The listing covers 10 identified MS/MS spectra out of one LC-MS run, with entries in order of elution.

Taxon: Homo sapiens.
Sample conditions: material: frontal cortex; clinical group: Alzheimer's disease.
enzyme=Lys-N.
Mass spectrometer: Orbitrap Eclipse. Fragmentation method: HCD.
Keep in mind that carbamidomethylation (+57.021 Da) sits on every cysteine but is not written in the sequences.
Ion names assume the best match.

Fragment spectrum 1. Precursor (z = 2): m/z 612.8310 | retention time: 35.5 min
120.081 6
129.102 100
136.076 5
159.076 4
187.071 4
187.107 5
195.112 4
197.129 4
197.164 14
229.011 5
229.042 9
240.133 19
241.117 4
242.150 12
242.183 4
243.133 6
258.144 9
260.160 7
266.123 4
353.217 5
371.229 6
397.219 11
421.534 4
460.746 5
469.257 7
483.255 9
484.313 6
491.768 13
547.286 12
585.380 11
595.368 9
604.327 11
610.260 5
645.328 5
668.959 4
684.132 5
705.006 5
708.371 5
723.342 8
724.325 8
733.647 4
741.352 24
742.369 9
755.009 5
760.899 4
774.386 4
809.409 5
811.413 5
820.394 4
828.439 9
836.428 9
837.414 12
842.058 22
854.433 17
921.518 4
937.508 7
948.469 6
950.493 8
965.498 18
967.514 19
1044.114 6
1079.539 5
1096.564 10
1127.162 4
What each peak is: b2-H2O at 240.133, b2-NH3 at 241.117, y2-H2O at 242.150, y2-NH3 at 243.133, b2 at 258.144, y2 at 260.160, internal HQ at 266.123, b3-H2O at 353.217, b3 at 371.229, y3 at 397.219, b8^2 at 483.255, b4 at 484.313, b9^2 at 547.286, precursor-NH3^2 at 604.327, y6-H2O at 723.342, y6-NH3 at 724.325, y6 at 741.352, b7-NH3 at 811.413, b7 at 828.439, y7-H2O at 836.428, y7-NH3 at 837.414, y7 at 854.433, a8 at 937.508, b8-NH3 at 948.469, y8-NH3 at 950.493, b8 at 965.498, y8 at 967.514, y9-NH3 at 1079.539, y9 at 1096.564
Top candidate: KELLTENHQL
Reliability: 99%
Other contenders: none found

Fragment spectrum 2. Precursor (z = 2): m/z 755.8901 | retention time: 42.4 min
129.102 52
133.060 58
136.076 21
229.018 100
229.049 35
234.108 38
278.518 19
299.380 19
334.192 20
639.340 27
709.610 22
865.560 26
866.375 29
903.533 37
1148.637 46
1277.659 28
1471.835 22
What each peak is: y1 at 133.060, y2 at 234.108, b12^2 at 639.340, b8 at 903.533, b11 at 1148.637, b12 at 1277.659
Top candidate: KKGVLETFSGTETN
Reliability: 90%
Other contenders: none found

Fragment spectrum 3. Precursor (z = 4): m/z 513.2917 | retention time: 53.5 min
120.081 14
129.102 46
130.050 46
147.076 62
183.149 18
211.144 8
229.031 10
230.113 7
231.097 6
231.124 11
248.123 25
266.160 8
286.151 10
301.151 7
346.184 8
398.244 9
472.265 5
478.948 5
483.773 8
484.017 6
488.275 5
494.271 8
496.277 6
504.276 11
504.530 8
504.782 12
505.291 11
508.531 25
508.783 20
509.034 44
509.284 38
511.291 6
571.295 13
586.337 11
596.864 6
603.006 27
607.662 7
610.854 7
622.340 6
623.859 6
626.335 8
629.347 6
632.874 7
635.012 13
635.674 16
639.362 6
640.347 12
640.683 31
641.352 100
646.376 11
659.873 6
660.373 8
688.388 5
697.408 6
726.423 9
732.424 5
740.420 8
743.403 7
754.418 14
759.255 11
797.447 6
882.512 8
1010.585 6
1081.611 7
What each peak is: Imm-F at 120.081, y6^2 at 286.151, b3 at 301.151, y4 at 346.184, b8-H2O^2 at 504.782, precursor-H2O^4 at 508.783, precursor-NH3^4 at 509.034, precursor-NH3^4 iso1 at 509.284, y6 at 571.295, y11^2 at 586.337, y16^3 at 603.006, b10-H2O^2 at 639.362, y17^3 at 641.352, y12^2 at 659.873, y12^2 iso1 at 660.373, b6 at 732.424, y14^2 at 797.447
Top candidate: KDGRKFFFIRAIPQGGRG
Reliability: 90%
Other contenders: none found

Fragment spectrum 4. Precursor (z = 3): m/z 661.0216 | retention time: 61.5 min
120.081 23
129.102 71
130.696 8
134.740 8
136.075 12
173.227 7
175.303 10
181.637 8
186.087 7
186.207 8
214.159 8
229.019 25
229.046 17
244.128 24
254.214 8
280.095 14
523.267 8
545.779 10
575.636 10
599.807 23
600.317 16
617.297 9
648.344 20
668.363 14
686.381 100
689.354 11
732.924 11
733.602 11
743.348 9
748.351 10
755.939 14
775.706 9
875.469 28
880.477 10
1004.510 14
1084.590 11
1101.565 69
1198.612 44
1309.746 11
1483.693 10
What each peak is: b2-H2O^2 at 120.081, y17^3 at 575.636, y11^2 at 599.807, y5 at 648.344, b7-H2O at 668.363, b7 at 686.381, y8 at 875.469, b9 at 880.477, y9 at 1004.510, y10 at 1101.565, y11 at 1198.612
Top candidate: KQIATSGPPPEGGLRWTVS
Reliability: 90%
Other contenders: none found

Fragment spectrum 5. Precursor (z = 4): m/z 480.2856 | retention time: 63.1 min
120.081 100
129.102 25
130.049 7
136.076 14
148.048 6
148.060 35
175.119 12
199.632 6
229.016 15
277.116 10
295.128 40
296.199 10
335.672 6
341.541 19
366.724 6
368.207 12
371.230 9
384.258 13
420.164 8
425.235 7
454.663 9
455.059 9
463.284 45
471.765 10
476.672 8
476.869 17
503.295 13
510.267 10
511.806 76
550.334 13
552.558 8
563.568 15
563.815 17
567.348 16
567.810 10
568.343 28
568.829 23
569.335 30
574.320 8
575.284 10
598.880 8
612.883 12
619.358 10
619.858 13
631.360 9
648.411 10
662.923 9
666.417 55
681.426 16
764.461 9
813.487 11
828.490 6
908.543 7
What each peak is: y1 at 175.119, y9^3 at 341.541, b4 at 384.258, y8^2 at 463.284, y9-NH3^2 at 503.295, y9^2 at 511.806, b6-H2O at 550.334, b6 at 568.343, y10^2 at 568.829, y10^2 iso1 at 569.335, y11^2 at 619.358, y11^2 iso1 at 619.858, b7 at 681.426, b8-H2O at 764.461
Top candidate: KAALPSLTNPPSLSPIRR
Reliability: 90%
Other contenders: none found

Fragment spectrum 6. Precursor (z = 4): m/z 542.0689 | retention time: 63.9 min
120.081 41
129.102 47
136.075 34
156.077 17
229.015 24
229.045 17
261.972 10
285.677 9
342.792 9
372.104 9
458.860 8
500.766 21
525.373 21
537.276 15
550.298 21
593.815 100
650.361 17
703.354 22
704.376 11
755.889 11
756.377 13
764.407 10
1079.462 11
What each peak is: y8^2 at 500.766, b5 at 525.373, y9^2 at 550.298, y10^2 at 593.815, y11^2 at 650.361, y13-NH3^2 at 755.889, y13^2 at 764.407
Top candidate: KALIVLNNLSVNAENQRRL
Reliability: 90%
Other contenders: none found

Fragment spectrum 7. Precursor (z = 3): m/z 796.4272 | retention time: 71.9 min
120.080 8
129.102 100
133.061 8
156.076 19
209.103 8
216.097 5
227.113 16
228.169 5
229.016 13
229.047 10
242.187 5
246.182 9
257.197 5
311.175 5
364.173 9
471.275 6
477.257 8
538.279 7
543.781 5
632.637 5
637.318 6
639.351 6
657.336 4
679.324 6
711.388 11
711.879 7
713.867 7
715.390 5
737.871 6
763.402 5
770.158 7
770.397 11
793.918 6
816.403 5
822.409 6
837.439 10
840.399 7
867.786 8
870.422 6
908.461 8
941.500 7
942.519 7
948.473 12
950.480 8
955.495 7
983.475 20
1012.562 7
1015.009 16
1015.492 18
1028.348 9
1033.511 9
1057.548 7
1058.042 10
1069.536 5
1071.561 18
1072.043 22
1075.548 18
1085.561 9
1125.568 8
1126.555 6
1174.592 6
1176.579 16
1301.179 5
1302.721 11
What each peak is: Imm-F at 120.080, y2-H2O at 228.169, y2 at 246.182, y4-NH3 at 471.275, b9^2 at 538.279, b12-H2O^2 at 711.388, b12-NH3^2 at 711.879, b6-H2O at 715.390, b13^2 at 793.918, b14^2 at 837.439, b8-H2O at 942.519, b16^2 at 950.480, b17^2 at 1015.009, b9-H2O at 1057.548, b18^2 at 1071.561, b9 at 1075.548, y9 at 1085.561, b11 at 1302.721
Top candidate: KDRFSVNLDVKHFSPEELKV
Reliability: 90%
Other contenders: none found

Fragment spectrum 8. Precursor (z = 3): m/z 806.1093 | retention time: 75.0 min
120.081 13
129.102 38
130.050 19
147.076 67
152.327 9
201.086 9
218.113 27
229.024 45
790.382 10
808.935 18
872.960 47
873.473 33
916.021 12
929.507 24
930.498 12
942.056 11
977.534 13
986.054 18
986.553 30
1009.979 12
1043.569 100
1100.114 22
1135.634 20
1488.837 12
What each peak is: y1-NH3 at 130.050, y1 at 147.076, y2-NH3 at 201.086, y2 at 218.113, b16^2 at 808.935, b17^2 at 872.960, b18^2 at 929.507, b19-NH3^2 at 977.534, b19^2 at 986.054, b19^2 iso1 at 986.553, b20^2 at 1043.569, b21^2 at 1100.114, b22^2 at 1135.634, b15 at 1488.837
Top candidate: KAPRMVLAAAGGVEHQQLLDLAQ
Reliability: 90%
Other contenders: none found

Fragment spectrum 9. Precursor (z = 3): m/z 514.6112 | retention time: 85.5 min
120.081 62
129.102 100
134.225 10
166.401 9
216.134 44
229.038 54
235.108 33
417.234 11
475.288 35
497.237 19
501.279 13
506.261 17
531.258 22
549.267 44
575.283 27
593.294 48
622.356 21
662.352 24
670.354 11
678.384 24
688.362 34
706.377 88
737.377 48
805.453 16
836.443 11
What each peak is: Imm-F at 120.081, internal SK at 216.134, internal FS at 235.108, y5 at 475.288, b4 at 506.261, b5-H2O at 575.283, b5 at 593.294, y6 at 622.356, a6 at 678.384, b6-H2O at 688.362, b6 at 706.377, y7 at 737.377, b7 at 805.453
Top candidate: KTFESLVDFSKALG
Reliability: 90%
Other contenders: none found

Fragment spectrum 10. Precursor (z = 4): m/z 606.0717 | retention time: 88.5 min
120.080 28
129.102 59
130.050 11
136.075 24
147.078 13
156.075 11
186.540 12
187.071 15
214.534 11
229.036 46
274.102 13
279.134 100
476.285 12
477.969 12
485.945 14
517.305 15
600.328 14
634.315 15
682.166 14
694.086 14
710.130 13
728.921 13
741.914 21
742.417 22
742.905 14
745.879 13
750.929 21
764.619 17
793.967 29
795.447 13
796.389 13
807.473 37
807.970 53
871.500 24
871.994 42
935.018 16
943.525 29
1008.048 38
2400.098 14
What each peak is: Imm-F at 120.080, Imm-Y at 136.075, internal GE at 187.071, internal SGE at 274.102, y2 at 279.134, b12-H2O^2 at 741.914, b12-NH3^2 at 742.417, b12^2 at 750.929, b13^2 at 807.473, b13^2 iso1 at 807.970, b14^2 at 871.500, b14^2 iso1 at 871.994, b16-NH3^2 at 935.018, b16^2 at 943.525, b17^2 at 1008.048
Top candidate: KRFGLNIDRWLTIQSGEQPY
Reliability: 90%
Other contenders: none found